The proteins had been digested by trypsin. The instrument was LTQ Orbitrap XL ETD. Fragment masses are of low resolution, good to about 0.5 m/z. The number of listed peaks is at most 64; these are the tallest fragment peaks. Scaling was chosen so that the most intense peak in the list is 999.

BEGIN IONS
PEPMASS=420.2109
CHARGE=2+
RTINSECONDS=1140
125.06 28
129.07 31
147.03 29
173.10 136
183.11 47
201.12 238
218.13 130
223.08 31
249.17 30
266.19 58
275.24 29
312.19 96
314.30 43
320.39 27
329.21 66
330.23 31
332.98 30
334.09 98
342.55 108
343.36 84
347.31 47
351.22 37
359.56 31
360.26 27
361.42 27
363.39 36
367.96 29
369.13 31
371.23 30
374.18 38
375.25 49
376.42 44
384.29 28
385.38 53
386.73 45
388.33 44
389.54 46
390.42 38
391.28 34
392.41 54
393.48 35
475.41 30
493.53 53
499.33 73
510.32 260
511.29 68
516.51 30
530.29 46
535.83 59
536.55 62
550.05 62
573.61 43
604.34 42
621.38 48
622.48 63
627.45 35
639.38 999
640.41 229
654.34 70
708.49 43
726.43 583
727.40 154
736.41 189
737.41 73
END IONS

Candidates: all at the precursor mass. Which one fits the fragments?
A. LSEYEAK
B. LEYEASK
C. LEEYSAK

A
Per candidate, the matched b and y ions number 12 for A, 3 for B and 5 for C.

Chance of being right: 99%
Assigned peaks:
y_5 639.38
y_6 726.43
y_4 510.32
b_2 201.12
y_5 isotope 640.41
y_6 isotope 727.40
a_2 173.10
y_2 218.13
b_3-H2O 312.19
y_4 isotope 511.29
y_3-H2O 329.21
y_5-H2O 621.38
b_2-H2O 183.11
y_3 347.31
b_5-H2O 604.34